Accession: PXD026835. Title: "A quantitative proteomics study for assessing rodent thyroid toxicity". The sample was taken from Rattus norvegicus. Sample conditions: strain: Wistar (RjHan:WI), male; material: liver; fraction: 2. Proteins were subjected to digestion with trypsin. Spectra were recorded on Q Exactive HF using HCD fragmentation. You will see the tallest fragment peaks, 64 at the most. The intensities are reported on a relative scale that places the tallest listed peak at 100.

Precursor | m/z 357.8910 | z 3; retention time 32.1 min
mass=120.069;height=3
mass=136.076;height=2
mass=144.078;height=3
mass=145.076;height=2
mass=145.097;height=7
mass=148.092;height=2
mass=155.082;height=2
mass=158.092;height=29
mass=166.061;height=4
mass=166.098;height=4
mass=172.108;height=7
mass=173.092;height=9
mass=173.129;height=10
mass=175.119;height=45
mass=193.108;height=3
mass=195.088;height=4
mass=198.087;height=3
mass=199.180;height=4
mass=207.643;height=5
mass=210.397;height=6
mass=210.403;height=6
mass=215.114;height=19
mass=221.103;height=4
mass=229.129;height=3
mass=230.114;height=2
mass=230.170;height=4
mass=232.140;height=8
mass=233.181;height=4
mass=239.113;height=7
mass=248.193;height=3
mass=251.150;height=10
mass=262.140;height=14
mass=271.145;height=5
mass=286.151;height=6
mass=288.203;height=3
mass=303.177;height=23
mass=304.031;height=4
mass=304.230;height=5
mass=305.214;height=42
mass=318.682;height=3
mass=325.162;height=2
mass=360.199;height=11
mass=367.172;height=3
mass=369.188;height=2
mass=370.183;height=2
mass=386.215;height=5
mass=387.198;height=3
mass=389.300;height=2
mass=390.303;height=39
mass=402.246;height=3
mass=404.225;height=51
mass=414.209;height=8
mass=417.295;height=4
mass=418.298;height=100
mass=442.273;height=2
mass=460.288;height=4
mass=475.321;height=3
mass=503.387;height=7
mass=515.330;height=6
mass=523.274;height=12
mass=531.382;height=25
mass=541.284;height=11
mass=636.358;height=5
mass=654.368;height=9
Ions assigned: 145.10 [TA-CO internal], 155.08 [TA-H2O internal], 158.09 [y1-NH3], 173.09 [TA internal], 175.12 [y1], 215.11 [y2-NH3], 221.10 [HT-H2O internal], 230.11 [TAG internal], 232.14 [y2], 239.11 [HT internal], 251.15 [LH internal], 262.14 [y5-H2O(2+)], 271.15 [y5(2+)], 286.15 [y3-NH3], 303.18 [y3], 305.21 [whole tag], 318.68 [y6-H2O(2+)], 367.17 [HTAG internal], 386.22 [y4-H2O], 387.20 [y4-NH3], 390.30 [a1], 404.23 [y4], 418.30 [b1], 503.39 [a2], 523.27 [y5-H2O], 531.38 [b2], 541.28 [y5], 636.36 [y6-H2O], 654.37 [y6]
Peptide: [TMTpro]-LLHTAGR
Confidence in the match: 0.98
Precursor error: -0.9 ppm | Share of listed intensity explained: 78% | Cleavages seen: 6 of 6 | Neutral mass: 1070.651 Da | Order taken from the database: none